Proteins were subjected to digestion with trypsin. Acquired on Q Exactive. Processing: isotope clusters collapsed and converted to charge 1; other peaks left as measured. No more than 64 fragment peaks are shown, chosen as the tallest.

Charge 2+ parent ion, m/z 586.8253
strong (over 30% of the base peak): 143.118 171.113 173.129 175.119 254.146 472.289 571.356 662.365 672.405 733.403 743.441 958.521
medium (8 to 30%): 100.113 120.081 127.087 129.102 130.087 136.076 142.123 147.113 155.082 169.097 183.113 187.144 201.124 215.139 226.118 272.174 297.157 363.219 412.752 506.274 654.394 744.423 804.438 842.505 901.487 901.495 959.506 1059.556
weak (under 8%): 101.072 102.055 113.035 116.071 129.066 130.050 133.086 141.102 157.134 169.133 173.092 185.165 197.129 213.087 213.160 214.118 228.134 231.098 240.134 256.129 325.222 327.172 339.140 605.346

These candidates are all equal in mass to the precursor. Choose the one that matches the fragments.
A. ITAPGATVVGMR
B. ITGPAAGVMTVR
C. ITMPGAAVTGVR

Answer: B
For the b and y ions, the match counts are 6 for A, 10 for B and 4 for C.

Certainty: 95%
Marked peaks: y1 (175.119); a2 (187.144); b2-H2O (197.129); b2 (215.139); int(GPA) (226.118); int(AGV) (228.134); int(PAA) (240.134); b3-H2O (254.146); int(TGP) (256.129); int(GPAA) (297.157); y4 (506.274); y5 (605.346); y6 (662.365); y7 (733.403); y8 (804.438); y9 (901.495); y10 (958.521); y11 (1059.556)